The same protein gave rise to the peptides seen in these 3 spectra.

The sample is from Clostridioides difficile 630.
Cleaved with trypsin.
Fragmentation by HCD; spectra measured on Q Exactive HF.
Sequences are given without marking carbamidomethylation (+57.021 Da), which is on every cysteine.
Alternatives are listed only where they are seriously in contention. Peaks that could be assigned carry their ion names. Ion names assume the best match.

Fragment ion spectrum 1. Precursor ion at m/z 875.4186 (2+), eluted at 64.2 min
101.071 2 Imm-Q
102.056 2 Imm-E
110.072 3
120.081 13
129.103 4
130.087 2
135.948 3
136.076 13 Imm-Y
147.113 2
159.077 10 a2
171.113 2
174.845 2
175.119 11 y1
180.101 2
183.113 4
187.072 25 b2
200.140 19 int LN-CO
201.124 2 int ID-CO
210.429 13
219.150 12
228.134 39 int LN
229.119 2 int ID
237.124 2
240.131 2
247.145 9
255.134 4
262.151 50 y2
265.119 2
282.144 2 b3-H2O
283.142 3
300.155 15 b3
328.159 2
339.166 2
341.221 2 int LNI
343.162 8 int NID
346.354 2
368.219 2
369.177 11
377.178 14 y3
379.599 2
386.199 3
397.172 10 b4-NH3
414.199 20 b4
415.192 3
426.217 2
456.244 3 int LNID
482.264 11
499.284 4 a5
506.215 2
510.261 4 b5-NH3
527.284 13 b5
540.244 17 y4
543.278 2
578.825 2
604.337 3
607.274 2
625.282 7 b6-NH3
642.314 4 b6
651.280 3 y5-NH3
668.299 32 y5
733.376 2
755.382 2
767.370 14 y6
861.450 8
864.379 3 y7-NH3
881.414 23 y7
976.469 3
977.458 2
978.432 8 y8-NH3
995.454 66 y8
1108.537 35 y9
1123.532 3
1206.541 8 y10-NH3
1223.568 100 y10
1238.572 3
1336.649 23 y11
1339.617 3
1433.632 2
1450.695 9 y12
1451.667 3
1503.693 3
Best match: GELNIDINNVQYDSR, 90%

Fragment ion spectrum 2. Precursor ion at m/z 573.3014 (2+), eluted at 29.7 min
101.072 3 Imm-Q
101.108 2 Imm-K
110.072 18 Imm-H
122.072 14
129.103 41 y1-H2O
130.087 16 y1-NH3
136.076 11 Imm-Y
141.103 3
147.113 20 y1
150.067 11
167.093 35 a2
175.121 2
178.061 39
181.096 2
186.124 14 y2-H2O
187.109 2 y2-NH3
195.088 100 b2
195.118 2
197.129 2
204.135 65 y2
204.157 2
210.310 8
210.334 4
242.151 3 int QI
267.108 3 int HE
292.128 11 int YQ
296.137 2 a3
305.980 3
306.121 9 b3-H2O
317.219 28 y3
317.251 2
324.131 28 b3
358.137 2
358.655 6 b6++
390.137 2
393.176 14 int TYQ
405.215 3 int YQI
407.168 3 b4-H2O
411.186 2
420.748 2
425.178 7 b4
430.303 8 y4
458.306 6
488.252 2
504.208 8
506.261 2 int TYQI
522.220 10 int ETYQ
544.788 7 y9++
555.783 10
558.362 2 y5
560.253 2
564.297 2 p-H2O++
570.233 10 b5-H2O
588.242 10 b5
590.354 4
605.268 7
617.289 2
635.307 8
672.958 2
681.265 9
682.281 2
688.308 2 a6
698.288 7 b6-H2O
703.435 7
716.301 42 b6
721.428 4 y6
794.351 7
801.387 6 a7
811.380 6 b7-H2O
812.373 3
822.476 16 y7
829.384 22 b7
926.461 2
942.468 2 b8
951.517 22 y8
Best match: GHETYQIIGK, 99%

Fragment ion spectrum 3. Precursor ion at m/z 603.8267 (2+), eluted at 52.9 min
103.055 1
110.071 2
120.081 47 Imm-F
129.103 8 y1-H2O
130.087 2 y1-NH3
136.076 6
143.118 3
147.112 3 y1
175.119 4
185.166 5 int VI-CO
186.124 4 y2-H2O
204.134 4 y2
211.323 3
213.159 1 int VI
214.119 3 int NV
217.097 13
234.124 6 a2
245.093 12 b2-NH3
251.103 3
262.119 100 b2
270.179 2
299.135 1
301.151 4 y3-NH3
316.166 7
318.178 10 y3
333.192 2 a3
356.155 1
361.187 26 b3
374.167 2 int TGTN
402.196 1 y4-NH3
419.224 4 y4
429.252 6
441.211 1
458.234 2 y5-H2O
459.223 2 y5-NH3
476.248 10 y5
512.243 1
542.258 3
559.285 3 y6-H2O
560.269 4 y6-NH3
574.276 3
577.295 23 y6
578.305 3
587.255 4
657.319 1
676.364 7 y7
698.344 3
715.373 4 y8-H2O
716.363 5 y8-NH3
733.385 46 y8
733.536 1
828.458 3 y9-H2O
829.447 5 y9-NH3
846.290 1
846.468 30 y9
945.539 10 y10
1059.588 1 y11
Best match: FNVIGVTGTNGK, 99%

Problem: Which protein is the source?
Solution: UDP-N-acetylmuramoyl-L-alanyl-D-glutamate--2,6-diaminopimelate ligase (murE, Q182Z8).

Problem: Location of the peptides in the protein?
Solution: GELNIDINNVQYDSR (17-31), FNVIGVTGTNGK (102-113), GHETYQIIGK (457-466).

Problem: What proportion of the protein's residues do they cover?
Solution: 8% (37 of 484 residues).